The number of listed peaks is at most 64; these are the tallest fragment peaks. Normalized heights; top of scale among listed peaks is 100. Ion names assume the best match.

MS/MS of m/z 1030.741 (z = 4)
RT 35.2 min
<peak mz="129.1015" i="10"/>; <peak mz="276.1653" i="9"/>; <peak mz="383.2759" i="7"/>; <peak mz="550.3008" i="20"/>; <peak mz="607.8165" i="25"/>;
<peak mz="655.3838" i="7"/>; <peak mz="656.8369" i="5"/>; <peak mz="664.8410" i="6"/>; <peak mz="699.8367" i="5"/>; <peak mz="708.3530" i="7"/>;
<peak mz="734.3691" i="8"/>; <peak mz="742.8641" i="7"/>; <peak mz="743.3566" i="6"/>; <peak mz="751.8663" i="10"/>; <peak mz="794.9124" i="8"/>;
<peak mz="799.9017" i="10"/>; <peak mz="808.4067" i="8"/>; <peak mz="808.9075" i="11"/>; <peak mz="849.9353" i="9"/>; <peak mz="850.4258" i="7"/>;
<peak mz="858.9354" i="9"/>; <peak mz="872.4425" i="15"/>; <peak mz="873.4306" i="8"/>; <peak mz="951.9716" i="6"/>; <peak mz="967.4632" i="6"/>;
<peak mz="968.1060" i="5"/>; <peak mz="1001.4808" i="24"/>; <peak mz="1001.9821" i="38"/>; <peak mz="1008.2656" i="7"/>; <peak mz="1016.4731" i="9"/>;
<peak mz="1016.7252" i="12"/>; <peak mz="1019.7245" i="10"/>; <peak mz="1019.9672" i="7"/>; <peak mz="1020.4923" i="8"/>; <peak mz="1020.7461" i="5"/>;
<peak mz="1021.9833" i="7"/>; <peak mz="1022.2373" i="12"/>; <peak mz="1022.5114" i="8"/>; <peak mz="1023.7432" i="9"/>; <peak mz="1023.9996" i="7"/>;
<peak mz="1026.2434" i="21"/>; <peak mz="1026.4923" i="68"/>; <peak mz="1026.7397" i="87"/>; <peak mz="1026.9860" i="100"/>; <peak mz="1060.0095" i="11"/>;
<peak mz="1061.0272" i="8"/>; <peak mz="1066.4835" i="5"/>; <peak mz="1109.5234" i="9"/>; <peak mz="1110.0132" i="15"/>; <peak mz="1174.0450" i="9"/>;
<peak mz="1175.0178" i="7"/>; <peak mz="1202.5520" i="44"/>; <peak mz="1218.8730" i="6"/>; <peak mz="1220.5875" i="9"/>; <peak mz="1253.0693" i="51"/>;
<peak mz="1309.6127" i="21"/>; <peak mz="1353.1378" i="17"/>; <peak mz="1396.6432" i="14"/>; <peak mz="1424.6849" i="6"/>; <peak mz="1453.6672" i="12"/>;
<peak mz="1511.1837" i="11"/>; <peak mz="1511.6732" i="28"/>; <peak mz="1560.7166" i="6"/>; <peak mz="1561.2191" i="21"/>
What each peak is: 276.1653 (y2), 1220.5875 (y10), 1001.4808 (y17^2+), 1109.5234 (y19^2+), 1174.0450 (y20^2+), 1202.5520 (y21^2+), 1253.0693 (y22^2+), 1309.6127 (y23^2+), 873.4306 (y23^3+), 1353.1378 (y24^2+), 1396.6432 (y25^2+), 1453.6672 (y26^2+), 1511.1837 (y27^2+), 1560.7166 (y28^2+), 383.2759 (b3), 655.3838 (b6), 872.4425 (b8), 550.3008 (b10^2+), 607.8165 (b11^2+), 664.8410 (b12^2+), 708.3530 (b13^2+), 751.8663 (b14^2+), 808.4067 (b15^2+), 858.9354 (b16^2+), 951.9716 (b18^2+), 1060.0095 (b20^2+), 967.4632 (b27^3+), 1016.4731 (b28^3+), 699.8367 (b13-NH3^2+), 742.8641 (b14-H2O^2+), 743.3566 (b14-NH3^2+), 799.9017 (b15-NH3^2+), 849.9353 (b16-H2O^2+), 850.4258 (b16-NH3^2+), 1026.2434 (p-H2O^4+), 1026.4923 (p-NH3^4+), 808.9075 (b15^2+ M+1), 1001.9821 (y17^2+ M+1), 1026.7397 (p-NH3^4+ M+1), 1026.9860 (p-NH3^4+ M+2), 1511.6732 (y27^2+ M+1), 1561.2191 (y28^2+ M+1)
Shortlist:
1) RIISANGC(cam)KVDNSSLTGESEPQTRSPDFTNENPLETR (90%)
Modifications: carbamidomethylation on C8; Formula: C169H275N53O65S; Calculated monoisotopic mass: 4118.9563 Da; Intensity explained: 82%; Cleavages seen: 17 of 36; Species: Homo sapiens; Precursor neutral mass: 4118.935 Da

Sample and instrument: The specimen is from Homo sapiens. These are HCD spectra.